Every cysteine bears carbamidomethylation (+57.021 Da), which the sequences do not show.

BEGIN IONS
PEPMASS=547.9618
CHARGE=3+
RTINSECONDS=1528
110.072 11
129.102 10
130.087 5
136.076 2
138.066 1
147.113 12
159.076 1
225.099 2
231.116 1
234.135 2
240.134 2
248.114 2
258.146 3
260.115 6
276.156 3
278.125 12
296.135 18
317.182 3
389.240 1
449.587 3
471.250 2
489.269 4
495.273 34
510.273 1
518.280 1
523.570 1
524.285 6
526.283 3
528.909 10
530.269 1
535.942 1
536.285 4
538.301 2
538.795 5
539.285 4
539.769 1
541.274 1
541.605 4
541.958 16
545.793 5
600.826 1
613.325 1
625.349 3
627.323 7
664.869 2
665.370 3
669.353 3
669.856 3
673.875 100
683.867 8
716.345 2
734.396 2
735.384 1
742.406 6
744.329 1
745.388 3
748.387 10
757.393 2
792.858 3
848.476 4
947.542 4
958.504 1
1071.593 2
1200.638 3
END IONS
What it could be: {"ASHPQTRIQAYLEK": "very strong"}
Calculated mass: 1640.8635 Da | Bonds covered: 9 of 13 | Neutral mass: 1640.864 Da | Residues the ladder does not order: Q5-Q9
Fragment ions:
immonium H	110.07
y_1-H2O	129.10
y_1-NH3	130.09
immonium Y	136.08
y_1	147.11
b_2	159.08
int. SH	225.10
y_2-H2O	258.15
y_2	276.16
b_3-H2O	278.13
b_3	296.14
y_3	389.24
y_11^3+	449.59
y_12^3+	495.27
b_9^2+	510.27
y_13^3+	524.29
precursor-H2O^3+	541.96
b_10^2+	545.79
y_10^2+	625.35
b_11^2+	627.32
y_11-H2O^2+	664.87
y_11-H2O^2+ iso1	665.37
y_11^2+	673.88
b_12^2+	683.87
y_12^2+	742.41
b_13^2+	748.39

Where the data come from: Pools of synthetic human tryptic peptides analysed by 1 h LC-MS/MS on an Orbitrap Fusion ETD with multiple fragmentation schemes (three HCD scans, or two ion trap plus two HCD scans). The sample: run type: standard. Fragmentation | HCD. Sample: chemically synthesised peptides.